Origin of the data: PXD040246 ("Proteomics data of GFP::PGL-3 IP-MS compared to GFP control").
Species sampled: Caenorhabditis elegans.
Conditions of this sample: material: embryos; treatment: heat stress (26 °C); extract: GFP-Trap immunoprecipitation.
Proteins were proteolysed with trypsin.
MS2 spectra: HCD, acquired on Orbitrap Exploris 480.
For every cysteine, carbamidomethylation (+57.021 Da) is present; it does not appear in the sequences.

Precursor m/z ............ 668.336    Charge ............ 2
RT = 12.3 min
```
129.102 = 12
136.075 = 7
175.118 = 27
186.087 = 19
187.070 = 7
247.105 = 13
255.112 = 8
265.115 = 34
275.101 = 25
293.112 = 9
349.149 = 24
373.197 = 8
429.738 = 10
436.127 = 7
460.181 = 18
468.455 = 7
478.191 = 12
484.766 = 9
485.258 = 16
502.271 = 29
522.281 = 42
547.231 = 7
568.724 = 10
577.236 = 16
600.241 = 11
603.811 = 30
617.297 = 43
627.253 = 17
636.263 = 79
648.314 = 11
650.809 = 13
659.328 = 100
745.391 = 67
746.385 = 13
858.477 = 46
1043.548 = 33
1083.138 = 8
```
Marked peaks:
imm. Y: 136.075
y1: 175.118
internal GQ: 186.087
a2: 265.115
b2-H2O: 275.101
b2: 293.112
internal YGQ: 349.149
y6^2+: 373.197
y7^2+: 429.738
b4-H2O: 460.181
b4: 478.191
y8-H2O^2+: 484.766
y8-NH3^2+: 485.258
y4: 502.271
y9^2+: 522.281
y10^2+: 603.811
y5: 617.297
parent-H2O^2+: 659.328
y6: 745.391
y7: 858.477
y9: 1043.548
Rank 1: EYGQLKDQAQR 99%
Modifications: none | Chemical formula: C56H90N18O20 | Calculated monoisotopic mass: 1334.6579 Da | Cleavages seen: 7 of 10